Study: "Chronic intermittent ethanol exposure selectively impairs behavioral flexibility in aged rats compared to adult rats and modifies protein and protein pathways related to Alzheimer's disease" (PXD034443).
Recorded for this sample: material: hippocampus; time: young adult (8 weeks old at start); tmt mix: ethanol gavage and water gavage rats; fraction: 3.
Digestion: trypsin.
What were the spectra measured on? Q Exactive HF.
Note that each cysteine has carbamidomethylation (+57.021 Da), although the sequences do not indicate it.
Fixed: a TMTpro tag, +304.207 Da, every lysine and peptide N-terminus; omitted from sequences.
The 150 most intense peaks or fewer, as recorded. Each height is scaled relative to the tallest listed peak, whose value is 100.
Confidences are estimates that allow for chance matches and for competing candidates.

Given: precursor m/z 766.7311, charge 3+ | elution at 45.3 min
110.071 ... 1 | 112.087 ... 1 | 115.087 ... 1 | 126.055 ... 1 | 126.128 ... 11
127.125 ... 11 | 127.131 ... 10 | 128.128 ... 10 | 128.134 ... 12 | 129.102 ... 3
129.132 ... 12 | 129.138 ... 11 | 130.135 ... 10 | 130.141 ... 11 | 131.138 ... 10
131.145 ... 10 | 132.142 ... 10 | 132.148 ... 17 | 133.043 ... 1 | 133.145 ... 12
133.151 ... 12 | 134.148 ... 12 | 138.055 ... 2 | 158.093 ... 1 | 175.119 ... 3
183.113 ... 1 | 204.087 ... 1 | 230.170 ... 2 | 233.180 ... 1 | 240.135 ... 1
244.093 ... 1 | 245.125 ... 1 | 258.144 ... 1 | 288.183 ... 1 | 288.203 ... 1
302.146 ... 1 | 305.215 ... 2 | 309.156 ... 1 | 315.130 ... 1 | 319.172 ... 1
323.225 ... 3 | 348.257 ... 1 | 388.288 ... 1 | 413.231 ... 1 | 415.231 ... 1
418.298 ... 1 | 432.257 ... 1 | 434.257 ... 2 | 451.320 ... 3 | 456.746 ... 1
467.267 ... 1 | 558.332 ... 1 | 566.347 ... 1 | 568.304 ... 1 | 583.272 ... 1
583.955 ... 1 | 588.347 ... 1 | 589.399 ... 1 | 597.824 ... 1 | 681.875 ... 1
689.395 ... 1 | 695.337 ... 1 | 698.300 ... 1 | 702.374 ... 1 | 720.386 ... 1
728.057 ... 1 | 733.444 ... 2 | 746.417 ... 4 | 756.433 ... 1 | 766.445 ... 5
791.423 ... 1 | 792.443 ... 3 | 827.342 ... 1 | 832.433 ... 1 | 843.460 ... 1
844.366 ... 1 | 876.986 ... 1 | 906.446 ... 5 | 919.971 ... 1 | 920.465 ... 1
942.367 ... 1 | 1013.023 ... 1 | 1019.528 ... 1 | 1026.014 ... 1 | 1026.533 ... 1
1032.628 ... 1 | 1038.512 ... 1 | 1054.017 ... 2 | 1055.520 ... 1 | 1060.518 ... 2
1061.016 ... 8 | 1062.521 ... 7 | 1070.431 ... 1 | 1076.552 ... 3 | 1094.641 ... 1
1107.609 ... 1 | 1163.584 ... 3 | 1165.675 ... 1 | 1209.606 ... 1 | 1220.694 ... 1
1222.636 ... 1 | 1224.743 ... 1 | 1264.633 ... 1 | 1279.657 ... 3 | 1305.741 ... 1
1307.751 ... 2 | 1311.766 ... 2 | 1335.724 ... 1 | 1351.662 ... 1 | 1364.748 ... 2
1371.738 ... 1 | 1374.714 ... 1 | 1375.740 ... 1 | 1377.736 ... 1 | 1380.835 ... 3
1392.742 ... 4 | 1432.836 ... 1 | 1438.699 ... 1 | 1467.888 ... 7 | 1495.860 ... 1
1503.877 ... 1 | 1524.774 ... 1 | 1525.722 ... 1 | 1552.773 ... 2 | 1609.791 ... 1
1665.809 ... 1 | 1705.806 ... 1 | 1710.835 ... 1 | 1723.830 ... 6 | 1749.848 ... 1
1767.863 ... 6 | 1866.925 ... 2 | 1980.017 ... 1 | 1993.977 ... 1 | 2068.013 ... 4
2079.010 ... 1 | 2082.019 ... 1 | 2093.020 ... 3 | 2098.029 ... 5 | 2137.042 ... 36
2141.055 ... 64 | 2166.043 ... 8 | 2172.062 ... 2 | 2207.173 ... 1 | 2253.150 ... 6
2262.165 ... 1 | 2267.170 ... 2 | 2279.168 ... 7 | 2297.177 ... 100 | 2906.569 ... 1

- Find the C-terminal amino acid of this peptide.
  R (arginine).

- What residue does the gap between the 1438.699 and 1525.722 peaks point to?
  Subtraction gives 87.023, which matches the residue mass of serine (S) (87.032).

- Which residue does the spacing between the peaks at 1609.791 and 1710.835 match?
  Spacing 101.044 -> threonine (T), residue mass 101.048.

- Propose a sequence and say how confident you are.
  - GGRPTSSSTSGLCGTGVLGSR - 0.99

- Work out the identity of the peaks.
  112.087 = Imm-R-17; 126.128 = reporter; 127.125 = reporter; 127.131 = reporter; 128.128 = reporter; 128.134 = reporter; 129.132 = reporter; 129.138 = reporter; 130.135 = reporter; 130.141 = reporter; 131.138 = reporter; 131.145 = reporter; 132.142 = reporter; 132.148 = reporter; 133.043 = Imm-C(cam); 133.145 = reporter; 133.151 = reporter; 134.148 = reporter; 158.093 = y1-17; 175.119 = y1; 245.125 = y2-17; 288.183 = b3^2; 302.146 = y3-17; 305.215 = whole tag; 319.172 = y3; 415.231 = y4-17; 432.257 = y4; 558.332 = b3-17; 568.304 = b9^2; 588.347 = y6; 689.395 = y7; 746.417 = y8; 756.433 = b5-17; 843.460 = b6-17; 906.446 = y9; 1019.528 = y10; 1054.017 = b20-17^2; 1076.552 = y11; 1163.584 = y12; 1222.636 = b10; 1264.633 = y13; 1279.657 = b11; 1351.662 = y14; 1364.748 = a12; 1392.742 = b12; 1438.699 = y15; 1524.774 = a13; 1525.722 = y16; 1552.773 = b13; 1609.791 = b14; 1705.806 = y18-18; 1710.835 = b15; 1723.830 = y18; 1749.848 = b16-18; 1767.863 = b16; 1866.925 = b17; 1980.017 = b18

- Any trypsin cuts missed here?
  No site was missed.

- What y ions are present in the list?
  y1, y3, y4, y6, y7, y8, y9, y10, y11, y12, y13, y14, y15, y16 and y18.